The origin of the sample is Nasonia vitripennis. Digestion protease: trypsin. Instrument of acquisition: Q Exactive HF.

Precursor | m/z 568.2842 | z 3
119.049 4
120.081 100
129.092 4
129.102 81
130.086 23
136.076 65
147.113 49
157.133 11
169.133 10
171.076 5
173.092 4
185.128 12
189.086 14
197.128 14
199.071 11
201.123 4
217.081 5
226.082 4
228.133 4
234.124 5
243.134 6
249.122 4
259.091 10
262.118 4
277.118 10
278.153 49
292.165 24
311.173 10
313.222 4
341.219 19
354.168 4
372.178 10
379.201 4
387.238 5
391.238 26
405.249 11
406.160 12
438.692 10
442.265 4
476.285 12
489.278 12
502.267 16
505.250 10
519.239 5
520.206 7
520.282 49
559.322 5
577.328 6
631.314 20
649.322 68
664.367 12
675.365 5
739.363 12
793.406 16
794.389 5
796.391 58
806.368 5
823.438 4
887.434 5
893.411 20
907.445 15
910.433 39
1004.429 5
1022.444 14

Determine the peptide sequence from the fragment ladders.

The precursor appears at m/z 568.2842 with charge 3+; its neutral mass is 1701.831 Da.

y ladder from the C-terminus, baseline water + proton = 19.018:
y1 147.113: +128.095 = K
y2 278.153: +131.040 = M
y3 391.238: +113.085 = L/I
y4 520.282: +129.044 = E
y5 649.322: +129.040 = E
y6 796.391: +147.069 = F
y7 910.433: +114.042 = N
MH+ minus the last y ion: 792.41 = a gap (residues unknown)

b ions read from the N-terminal end; the starting point is a proton (1.007):
b2 292.165: +291.158 = a gap consistent with K + Y
b3 405.249: +113.084 = L/I
b4 476.285: +71.036 = A
b5 577.328: +101.043 = T
b6 664.367: +87.039 = S
b7 793.406: +129.039 = E
b8 907.445: +114.039 = N

Together the steps give [291.158 Da]LATSENFEELMK, with each open stretch written as its mass. L is written for L/I.

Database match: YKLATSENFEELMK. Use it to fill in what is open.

291.158 Da is YK, whose residues add up to 291.158.
Calculated mass 1701.828 Da; observed 1701.831 Da.

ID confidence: firm
Peak identities: 147.113: y1, 278.153: y2, 391.238: y3, 520.282: y4, 649.322: y5, 796.391: y6, 910.433: y7, 292.165: b2, 405.249: b3, 476.285: b4, 577.328: b5, 664.367: b6, 793.406: b7, 907.445: b8, 129.102: y1-H2O, 130.086: y1-NH3, 502.267: y4-H2O, 631.314: y5-H2O, 893.411: y7-NH3, 1022.444: y8-NH3, 387.238: b3-H2O, 559.322: b5-H2O, 157.133: int. LA-CO, 171.076: int. TS-H2O, 173.092: int. AT, 185.128: int. LA, 189.086: int. TS, 199.071: int. SE-H2O, 217.081: int. SE, 234.124: int. NF-CO, 243.134: int. EL, 249.122: int. FE-CO, 259.091: int. EE, 262.118: int. NF, 277.118: int. FE, 313.222: int. KLA, 354.168: int. EEL-H2O, 372.178: int. EEL, 406.160: int. FEE, 520.206: int. ENFE, 120.081: imm(F), 136.076: imm(Y)